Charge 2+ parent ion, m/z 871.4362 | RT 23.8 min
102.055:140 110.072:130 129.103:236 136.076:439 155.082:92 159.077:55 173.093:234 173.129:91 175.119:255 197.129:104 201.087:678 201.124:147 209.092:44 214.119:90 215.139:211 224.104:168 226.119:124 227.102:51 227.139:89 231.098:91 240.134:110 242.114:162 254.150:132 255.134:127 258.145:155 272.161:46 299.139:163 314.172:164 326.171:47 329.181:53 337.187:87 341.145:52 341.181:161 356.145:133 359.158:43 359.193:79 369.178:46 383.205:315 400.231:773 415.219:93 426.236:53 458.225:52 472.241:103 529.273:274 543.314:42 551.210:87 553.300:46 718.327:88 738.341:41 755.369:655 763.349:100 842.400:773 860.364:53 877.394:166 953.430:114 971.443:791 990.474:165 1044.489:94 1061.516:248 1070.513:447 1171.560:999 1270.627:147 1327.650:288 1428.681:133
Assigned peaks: y10 = 1171.560 | y8 = 971.443 | y3 = 400.231 | y7 = 842.400 | b2 = 201.087 | y6 = 755.369 | y9 = 1070.513 | y3-17 = 383.205 | y12 = 1327.650 | y4 = 529.273 | y1 = 175.119 | a2 = 173.093 | int. LT = 215.139 | b3 = 314.172 | int. TGV = 258.145 | int. VT = 201.124 | y11 = 1270.627 | Imm-E = 102.055 | int. PEE = 356.145 | int. LTG-18 = 254.150 | int. PQ = 226.119 | y8-18 = 953.430 | int. TGV-18 = 240.134 | int. LT-18 = 197.129 | b5 = 472.241 | b4 = 415.219 | int. VT-28 = 173.129 | int. TGVT = 359.193 | int. TG = 159.077 | int. PE = 227.102 | b6-18 = 553.300 | int. LTG = 272.161 | int. PE-18 = 209.092 | y6-17 = 738.341
Ranking:
#1 AELTGVTVESPEEPQR	0.99
Modifications: none
Chemical formula: C73H120N20O29
Intensity explained: 71%
Bond coverage: 12 of 15
Order not shown by the fragments: A1-E2, P11-E12, P14-Q15

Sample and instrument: Derived from Homo sapiens. Sample details: strain: EBV-transformed B-lymphoblastoid cell line; material: cells; medium: RPMI with 10% fetal calf serum; extract: HLA-DQ bound peptides, anti-DQ affinity purification and acid elution; method: nano-LC C18, Q Exactive data-dependent acquisition, positive mode. Fragmentation method: HCD.